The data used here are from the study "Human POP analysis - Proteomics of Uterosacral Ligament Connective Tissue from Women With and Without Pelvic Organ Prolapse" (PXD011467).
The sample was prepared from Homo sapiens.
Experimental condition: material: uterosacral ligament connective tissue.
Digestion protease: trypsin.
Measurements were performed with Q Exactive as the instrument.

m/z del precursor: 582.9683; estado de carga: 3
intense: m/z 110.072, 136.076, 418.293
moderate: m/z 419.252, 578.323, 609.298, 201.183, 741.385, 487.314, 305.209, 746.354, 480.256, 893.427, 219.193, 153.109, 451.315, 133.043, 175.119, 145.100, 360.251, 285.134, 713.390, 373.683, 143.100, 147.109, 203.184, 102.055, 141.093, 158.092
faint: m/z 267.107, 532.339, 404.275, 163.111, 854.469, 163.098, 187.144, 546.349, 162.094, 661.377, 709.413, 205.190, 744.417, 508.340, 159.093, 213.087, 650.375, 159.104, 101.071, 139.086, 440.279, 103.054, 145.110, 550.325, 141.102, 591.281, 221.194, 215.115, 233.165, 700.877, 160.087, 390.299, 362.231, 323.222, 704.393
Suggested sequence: (+304.21)-IC(+57.02)YIFHETFGR
Conf.: 0.99
Theoretical neutral mass: 1745.8866 Da; Mass error: -2.0 ppm; Bond coverage: 8 of 10; From protein: Dynamin-1-like protein (DNM1L, O00429); Protein positions: 366-376; Measured neutral mass: 1745.883 Da; Order not shown by the fragments: T8-G10
Fragment ions: 175.119 (y1); 480.256 (y4); 609.298 (y5); 746.354 (y6); 373.683 (y6 2+); 893.427 (y7); 418.293 (b1); 578.323 (b2); 741.385 (b3); 854.469 (b4); 158.092 (y1-NH3); 215.115 (y2-NH3); 591.281 (y5-H2O); 390.299 (a1); 550.325 (a2); 713.390 (a3); 267.107 (int HE); 285.134 (int FH); 102.055 (imm(E)); 110.072 (imm(H)); 133.043 (imm(C(cam))); 136.076 (imm(Y))